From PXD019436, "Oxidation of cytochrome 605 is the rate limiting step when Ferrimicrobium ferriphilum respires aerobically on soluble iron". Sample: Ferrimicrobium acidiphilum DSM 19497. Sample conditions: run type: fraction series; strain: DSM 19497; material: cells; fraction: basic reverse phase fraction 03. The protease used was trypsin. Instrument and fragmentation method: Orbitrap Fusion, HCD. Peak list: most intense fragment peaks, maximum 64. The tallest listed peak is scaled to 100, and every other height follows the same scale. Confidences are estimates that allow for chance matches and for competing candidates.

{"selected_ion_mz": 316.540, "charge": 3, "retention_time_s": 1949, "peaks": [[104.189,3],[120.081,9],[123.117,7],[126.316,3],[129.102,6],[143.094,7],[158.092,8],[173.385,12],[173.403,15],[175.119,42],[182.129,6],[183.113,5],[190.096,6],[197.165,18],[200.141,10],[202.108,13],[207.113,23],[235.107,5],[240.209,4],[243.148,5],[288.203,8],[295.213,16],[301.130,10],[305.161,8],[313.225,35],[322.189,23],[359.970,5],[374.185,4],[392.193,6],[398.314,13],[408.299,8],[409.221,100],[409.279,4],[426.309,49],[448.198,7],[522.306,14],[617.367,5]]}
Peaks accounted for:
175.119 y1
322.189 y2
409.221 y3
522.306 y4
200.141 b2
313.225 b3
426.309 b4
158.092 y1-NH3
305.161 y2-NH3
392.193 y3-NH3
182.129 b2-H2O
183.113 b2-NH3
295.213 b3-H2O
408.299 b4-H2O
409.279 b4-NH3
398.314 a4
207.113 internal-SF-CO
235.107 internal-SF
120.081 imm(F)
Candidate: KAILLSFR
Confidence: 99%
Close rivals: n/a
PTMs: none | Calculated monoisotopic mass: 946.5964 Da | Explained intensity: 73% | Bonds covered: 6 of 7 | Protein match: 2,3,4,5-tetrahydropyridine-2,6-dicarboxylate N-succinyltransferase (dapD, A0A0D8FWR3) | Location: 60-67 | Protein's organism: Ferrimicrobium acidiphilum | Residues the ladder does not order: K1-A2